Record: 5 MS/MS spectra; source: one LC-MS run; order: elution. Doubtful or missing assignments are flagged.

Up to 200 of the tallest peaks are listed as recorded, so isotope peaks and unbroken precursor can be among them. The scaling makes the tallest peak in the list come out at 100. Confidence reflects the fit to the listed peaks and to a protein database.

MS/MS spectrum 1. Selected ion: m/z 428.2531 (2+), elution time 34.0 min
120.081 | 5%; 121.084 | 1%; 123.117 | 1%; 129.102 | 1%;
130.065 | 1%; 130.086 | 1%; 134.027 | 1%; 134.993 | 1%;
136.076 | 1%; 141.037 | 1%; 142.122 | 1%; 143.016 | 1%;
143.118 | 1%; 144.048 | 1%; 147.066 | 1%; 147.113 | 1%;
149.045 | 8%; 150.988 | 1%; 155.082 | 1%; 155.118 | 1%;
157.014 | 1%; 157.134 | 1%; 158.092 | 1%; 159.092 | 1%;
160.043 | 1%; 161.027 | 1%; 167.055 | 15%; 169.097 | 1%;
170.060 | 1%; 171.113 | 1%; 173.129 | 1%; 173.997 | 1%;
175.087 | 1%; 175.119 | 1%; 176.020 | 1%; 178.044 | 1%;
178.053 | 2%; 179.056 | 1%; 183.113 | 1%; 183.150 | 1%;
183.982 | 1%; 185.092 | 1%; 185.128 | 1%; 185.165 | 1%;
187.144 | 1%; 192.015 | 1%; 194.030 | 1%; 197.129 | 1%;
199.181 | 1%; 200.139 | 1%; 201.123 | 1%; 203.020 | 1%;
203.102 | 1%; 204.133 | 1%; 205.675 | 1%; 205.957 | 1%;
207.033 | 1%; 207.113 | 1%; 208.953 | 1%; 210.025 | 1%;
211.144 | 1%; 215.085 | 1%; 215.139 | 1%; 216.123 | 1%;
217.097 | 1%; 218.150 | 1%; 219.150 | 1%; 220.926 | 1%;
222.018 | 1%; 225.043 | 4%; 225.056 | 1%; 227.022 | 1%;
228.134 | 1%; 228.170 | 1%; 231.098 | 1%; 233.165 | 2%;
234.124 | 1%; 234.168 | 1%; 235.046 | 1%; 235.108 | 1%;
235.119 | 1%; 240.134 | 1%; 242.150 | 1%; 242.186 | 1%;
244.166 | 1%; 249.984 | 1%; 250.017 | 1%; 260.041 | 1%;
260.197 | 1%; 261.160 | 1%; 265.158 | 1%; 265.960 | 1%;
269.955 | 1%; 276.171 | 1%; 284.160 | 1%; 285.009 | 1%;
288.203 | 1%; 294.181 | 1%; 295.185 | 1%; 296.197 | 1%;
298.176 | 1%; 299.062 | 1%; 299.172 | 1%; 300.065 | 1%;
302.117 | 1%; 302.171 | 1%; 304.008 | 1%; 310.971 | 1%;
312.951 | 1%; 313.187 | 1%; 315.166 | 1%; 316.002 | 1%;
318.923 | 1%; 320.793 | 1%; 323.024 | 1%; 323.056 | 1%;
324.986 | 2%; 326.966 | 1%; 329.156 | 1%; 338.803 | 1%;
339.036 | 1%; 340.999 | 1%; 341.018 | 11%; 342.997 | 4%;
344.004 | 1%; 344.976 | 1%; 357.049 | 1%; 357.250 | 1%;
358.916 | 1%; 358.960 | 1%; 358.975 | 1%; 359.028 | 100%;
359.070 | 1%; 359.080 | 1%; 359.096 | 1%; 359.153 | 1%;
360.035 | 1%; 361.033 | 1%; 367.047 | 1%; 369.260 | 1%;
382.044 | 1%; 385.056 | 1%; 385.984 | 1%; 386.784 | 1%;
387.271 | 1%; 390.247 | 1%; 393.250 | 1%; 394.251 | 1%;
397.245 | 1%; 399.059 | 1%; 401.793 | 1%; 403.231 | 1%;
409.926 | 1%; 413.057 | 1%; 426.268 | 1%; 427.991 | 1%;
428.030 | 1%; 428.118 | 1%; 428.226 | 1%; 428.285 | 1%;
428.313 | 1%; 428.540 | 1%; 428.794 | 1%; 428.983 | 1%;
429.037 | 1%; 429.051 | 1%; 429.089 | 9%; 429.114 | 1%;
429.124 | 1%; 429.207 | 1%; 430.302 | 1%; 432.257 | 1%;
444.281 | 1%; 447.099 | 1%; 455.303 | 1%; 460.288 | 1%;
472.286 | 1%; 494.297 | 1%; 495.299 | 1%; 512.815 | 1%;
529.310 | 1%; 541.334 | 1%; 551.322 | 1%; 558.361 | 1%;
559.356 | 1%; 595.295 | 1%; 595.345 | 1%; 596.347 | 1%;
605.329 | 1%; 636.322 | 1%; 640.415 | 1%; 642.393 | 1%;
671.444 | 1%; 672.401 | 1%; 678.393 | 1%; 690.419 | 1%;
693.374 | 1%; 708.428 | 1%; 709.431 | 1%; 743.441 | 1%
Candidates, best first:
1. FLTTVFK: 50%
Precursor neutral mass: 854.492 Da
Assignments: 120.08 (Imm-F) | 233.17 (a2) | 294.18 (y2) | 595.35 (y5) | 129.10 (y1-H2O) | 147.11 (y1) | 130.09 (y1-NH3) | 708.43 (y6) | 121.08 (Imm-F iso1) | 596.35 (y5 iso1) | 393.25 (y3) | 494.30 (y4) | 261.16 (b2) | 234.17 (a2 iso1) | 276.17 (y2-H2O) | 298.18 (y5²⁺) | 709.43 (y6 iso1) | 690.42 (y6-H2O) | 295.19 (y2 iso1) | 495.30 (y4 iso1) | 394.25 (y3 iso1)

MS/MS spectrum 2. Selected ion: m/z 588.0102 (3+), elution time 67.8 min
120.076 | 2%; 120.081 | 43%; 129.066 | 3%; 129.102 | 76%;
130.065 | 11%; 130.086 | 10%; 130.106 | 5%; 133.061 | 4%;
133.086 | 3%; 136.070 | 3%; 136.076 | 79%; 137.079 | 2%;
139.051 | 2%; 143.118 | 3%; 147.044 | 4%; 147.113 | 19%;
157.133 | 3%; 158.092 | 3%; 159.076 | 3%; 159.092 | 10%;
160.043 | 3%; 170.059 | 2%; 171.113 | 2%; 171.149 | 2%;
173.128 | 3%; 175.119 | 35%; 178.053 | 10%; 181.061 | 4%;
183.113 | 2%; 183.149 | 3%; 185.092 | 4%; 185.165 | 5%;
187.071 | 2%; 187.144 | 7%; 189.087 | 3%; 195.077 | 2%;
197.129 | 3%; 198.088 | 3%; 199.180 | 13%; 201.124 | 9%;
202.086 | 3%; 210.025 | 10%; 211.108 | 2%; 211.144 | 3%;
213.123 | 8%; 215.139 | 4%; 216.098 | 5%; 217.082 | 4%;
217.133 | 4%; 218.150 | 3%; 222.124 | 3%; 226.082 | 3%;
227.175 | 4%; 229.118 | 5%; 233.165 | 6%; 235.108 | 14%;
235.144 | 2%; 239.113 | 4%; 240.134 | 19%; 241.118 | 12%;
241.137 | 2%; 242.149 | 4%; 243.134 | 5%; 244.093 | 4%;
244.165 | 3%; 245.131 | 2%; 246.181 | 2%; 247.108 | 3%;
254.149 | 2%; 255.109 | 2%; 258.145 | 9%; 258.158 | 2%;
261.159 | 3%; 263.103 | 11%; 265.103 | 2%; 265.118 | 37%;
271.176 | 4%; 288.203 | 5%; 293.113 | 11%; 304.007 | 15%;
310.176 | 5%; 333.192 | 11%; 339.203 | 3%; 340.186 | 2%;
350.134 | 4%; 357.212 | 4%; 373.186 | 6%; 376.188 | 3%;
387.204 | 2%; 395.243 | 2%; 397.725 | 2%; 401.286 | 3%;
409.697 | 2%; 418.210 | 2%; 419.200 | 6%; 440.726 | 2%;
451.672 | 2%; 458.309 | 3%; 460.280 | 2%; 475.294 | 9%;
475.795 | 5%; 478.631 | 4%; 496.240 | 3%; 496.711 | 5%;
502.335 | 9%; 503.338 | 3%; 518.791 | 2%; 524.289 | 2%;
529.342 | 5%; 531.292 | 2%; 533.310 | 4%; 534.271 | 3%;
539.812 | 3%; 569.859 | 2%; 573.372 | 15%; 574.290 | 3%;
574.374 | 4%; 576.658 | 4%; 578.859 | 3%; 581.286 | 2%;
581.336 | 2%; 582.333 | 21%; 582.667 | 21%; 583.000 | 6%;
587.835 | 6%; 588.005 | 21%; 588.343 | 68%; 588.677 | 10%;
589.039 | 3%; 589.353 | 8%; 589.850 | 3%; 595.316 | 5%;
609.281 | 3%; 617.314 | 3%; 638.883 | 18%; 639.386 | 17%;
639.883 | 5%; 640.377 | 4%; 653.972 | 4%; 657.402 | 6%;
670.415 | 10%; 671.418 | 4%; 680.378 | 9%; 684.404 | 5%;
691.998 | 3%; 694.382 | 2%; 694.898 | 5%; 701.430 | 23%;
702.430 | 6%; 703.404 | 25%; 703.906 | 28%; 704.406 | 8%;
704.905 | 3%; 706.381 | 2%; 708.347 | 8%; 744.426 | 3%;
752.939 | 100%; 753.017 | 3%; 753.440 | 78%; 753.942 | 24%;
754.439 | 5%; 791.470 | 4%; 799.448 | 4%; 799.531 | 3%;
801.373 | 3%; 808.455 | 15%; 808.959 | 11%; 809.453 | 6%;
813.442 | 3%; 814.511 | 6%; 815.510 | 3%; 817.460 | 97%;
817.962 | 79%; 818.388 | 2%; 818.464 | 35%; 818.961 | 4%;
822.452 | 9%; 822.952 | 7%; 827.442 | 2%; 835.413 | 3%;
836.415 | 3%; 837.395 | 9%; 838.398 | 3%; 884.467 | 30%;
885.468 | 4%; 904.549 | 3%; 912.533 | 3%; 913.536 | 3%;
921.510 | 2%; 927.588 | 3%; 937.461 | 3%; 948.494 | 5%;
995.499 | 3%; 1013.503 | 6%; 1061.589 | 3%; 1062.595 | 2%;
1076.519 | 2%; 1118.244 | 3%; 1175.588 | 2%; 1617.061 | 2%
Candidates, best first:
1. KEVEVVEIIQATIIR plus a sodium ion in place of a proton (+21.982 Da), site not determined: 90%
Organism: Homo sapiens
Precursor neutral mass: 1761.009 Da
Assignments: 752.94 (y13²⁺) | 817.46 (y14²⁺) | 817.96 (y14²⁺ iso1) | 753.44 (y13²⁺ iso1) | 818.46 (y14²⁺ iso2) | 175.12 (y1) | 703.91 (y12²⁺ iso1) | 703.40 (y12²⁺) | 753.94 (y13²⁺ iso2) | 701.43 (y6) | 588.01 (prec³⁺) | 582.33 (prec-NH3³⁺) | 582.67 (prec-NH3³⁺ iso1) | 240.13 (b2-H2O) | 638.88 (y11²⁺) | 639.39 (y11²⁺ iso1) | 808.46 (y14-H2O²⁺) | 573.37 (y5) | 241.12 (b2-NH3) | 808.96 (y14-H2O²⁺ iso1) | 502.34 (y4) | 258.15 (b2) | 704.41 (y12²⁺ iso2) | 583.00 (prec-NH3³⁺ iso2) | 814.51 (y7) | 809.45 (y14-H2O²⁺ iso2) | 702.43 (y6 iso1) | 694.90 (y12-NH3²⁺) | 754.44 (y13²⁺ iso3) | 288.20 (y2) | 639.88 (y11²⁺ iso2) | 948.49 (b8) | 574.37 (y5 iso1) | 818.96 (y14²⁺ iso3) | 357.21 (b3) | 271.18 (y2-NH3) | 835.41 (b7) | 401.29 (y3) | 539.81 (y9²⁺) | 339.20 (b3-H2O) | 1061.59 (b9) | 836.42 (b7 iso1) | 815.51 (y7 iso1) | 744.43 (y13-NH3²⁺) | 704.91 (y12²⁺ iso3) | 158.09 (y1-NH3) | 503.34 (y4 iso1) | 418.21 (b7²⁺) | 818.39 (b7-NH3) | 241.14 (b2-H2O iso1) | 340.19 (b3-NH3) | 1062.60 (b9 iso1) | 409.70 (b7-NH3²⁺) | 531.29 (b9²⁺)

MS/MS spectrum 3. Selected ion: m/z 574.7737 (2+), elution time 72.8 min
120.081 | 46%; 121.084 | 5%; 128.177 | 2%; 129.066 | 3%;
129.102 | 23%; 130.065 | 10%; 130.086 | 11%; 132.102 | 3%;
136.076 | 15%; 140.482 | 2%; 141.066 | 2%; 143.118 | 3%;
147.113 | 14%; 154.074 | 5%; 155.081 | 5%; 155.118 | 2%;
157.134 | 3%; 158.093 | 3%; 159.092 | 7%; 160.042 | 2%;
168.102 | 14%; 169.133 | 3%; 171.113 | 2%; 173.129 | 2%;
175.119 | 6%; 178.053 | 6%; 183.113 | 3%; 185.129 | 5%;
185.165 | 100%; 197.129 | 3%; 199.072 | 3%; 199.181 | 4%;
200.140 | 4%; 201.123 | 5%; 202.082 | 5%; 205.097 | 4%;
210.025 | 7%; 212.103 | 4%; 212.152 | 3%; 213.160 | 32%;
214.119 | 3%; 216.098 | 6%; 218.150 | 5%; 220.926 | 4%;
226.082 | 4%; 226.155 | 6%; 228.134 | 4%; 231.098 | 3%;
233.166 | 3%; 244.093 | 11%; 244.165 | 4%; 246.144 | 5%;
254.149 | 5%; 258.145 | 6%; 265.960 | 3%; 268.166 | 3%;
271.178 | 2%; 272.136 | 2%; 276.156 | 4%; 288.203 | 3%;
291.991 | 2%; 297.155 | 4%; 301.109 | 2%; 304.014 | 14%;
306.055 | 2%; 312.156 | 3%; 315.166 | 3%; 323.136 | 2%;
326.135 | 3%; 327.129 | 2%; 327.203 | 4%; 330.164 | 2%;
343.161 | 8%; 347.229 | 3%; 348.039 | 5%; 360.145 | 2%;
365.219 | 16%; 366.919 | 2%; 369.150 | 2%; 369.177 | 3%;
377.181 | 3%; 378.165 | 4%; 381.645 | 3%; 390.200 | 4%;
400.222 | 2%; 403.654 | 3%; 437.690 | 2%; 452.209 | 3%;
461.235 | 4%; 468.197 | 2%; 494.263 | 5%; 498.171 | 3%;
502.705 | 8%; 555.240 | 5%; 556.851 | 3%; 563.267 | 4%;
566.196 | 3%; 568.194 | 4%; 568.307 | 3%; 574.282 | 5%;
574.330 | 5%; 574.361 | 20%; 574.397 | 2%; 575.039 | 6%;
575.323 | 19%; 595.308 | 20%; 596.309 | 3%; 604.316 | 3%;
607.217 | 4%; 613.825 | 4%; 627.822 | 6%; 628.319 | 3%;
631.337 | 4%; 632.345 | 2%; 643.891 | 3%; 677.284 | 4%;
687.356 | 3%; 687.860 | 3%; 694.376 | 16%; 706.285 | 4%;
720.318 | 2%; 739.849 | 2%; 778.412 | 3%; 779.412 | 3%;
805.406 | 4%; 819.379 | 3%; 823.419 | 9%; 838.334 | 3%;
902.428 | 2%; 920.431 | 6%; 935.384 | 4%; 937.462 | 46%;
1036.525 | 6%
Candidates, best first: no confident match
Precursor neutral mass: 1147.533 Da

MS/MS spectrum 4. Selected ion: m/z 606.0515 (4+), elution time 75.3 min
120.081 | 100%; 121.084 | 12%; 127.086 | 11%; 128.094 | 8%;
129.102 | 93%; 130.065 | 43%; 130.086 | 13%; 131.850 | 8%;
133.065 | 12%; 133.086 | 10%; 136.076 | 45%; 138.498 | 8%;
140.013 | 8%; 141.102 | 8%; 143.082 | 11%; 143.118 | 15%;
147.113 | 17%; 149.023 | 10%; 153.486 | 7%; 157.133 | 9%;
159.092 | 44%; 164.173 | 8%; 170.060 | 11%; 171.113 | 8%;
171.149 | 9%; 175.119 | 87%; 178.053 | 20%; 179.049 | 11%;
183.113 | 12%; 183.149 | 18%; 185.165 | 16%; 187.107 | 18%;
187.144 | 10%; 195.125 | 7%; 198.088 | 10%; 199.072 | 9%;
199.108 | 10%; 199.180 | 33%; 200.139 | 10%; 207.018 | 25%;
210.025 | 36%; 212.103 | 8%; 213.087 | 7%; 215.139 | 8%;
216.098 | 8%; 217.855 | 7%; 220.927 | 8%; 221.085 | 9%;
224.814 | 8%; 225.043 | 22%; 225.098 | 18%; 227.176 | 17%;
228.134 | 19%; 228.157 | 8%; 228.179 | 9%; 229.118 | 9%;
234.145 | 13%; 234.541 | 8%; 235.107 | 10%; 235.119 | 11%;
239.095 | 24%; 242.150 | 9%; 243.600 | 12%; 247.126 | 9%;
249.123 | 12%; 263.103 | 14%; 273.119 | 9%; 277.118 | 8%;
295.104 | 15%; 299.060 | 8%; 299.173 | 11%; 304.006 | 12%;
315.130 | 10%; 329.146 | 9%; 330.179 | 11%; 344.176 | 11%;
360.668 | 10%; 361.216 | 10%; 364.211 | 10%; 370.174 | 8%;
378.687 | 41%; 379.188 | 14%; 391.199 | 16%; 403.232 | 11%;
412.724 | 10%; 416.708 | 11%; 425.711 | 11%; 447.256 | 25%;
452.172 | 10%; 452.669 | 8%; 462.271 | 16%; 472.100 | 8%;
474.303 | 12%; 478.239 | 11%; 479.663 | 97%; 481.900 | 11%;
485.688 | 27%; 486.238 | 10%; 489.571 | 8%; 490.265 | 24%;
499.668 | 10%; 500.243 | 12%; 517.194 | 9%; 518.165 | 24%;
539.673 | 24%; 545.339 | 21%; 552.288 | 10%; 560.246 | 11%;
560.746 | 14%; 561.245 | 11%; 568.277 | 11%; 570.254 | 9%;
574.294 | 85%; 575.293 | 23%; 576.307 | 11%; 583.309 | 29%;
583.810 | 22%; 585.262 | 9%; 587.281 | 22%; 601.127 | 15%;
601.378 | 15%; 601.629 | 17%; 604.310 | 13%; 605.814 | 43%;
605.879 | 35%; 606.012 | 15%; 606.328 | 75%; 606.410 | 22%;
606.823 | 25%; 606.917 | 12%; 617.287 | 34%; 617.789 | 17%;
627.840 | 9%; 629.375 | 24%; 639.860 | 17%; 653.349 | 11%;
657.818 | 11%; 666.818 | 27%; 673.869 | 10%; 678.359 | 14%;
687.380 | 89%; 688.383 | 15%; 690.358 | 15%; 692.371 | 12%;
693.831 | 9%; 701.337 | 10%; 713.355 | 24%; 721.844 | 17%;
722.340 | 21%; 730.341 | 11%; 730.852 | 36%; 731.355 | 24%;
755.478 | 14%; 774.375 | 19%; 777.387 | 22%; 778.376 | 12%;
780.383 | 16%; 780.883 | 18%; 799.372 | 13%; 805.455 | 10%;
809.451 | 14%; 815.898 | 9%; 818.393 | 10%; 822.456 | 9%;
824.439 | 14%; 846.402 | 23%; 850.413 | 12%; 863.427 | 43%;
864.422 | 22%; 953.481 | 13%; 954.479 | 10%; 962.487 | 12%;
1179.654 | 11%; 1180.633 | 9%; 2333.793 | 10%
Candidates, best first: unidentified
Precursor neutral mass: 2420.177 Da

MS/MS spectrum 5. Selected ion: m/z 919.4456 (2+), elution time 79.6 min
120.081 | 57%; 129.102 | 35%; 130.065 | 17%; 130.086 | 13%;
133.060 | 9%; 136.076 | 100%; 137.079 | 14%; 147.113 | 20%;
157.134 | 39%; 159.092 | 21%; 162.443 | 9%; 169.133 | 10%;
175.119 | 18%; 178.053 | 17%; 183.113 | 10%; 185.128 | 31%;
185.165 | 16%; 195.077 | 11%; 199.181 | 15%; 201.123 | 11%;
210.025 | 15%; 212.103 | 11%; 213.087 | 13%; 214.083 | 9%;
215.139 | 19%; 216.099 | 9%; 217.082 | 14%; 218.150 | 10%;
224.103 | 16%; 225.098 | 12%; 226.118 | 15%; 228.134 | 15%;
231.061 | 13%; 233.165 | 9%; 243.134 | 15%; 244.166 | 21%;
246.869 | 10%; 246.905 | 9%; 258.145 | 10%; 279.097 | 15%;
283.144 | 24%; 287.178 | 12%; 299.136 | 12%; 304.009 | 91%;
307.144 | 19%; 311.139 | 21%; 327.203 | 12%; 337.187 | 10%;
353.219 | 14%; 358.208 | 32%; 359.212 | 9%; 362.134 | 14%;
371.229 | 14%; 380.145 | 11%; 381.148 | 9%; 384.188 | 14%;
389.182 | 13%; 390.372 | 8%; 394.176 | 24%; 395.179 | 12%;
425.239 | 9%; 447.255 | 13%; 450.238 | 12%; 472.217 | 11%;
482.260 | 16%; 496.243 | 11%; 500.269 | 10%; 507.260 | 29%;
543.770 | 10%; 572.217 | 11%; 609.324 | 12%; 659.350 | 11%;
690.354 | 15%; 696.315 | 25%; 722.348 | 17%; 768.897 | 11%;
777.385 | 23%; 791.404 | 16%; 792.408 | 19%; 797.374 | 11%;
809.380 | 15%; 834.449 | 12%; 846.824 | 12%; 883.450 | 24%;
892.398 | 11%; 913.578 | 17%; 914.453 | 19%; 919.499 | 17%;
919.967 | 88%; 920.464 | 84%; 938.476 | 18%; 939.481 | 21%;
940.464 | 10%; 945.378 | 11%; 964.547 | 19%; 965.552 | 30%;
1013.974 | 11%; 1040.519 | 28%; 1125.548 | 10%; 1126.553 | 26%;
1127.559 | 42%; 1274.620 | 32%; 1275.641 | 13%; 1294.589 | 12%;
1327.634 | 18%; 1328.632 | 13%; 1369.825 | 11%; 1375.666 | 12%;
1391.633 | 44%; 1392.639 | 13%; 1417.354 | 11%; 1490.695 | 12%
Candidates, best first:
1. ALYDTFSTFGN[Deamidated]ILSC[Carbamidomethyl]K: 90%
Formula: C83H124N18O27S
Organism: Homo sapiens
Precursor neutral mass: 1836.877 Da
Assignments: 136.08 (Imm-Y) | 120.08 (Imm-F) | 1127.56 (y10) | 157.13 (a2) | 129.10 (y1-H2O) | 1274.62 (y11) | 185.13 (b2) | 507.26 (y4) | 1040.52 (y9) | 394.18 (y3) | 939.48 (y8) | 147.11 (y1) | 307.14 (y2) | 792.41 (y7) | 362.13 (internal YDT-H2O) | 137.08 (Imm-Y iso1) | 130.09 (y1-NH3) | 395.18 (y3 iso1) | 1490.70 (y13) | 1375.67 (y12) | 380.15 (internal YDT)

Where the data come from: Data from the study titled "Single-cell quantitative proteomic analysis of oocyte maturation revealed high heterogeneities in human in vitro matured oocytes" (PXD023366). Origin (species): Homo sapiens. Single-cell label-free proteomics compared human oocytes at the germinal vesicle (immature) stage with metaphase II oocytes matured in vitro or in vivo, to describe protein changes during maturation and heterogeneity of in vitro matured oocytes. Several oocytes were often taken from the same donor. Single oocytes lysed in RapiGest, reduced with DTT, alkylated with iodoacetamide, digested with trypsin, desalted on StageTips; label-free LC-MS/MS on a Q Exactive HF. Digest: trypsin. Fragmentation: HCD; instrument: Q Exactive HF.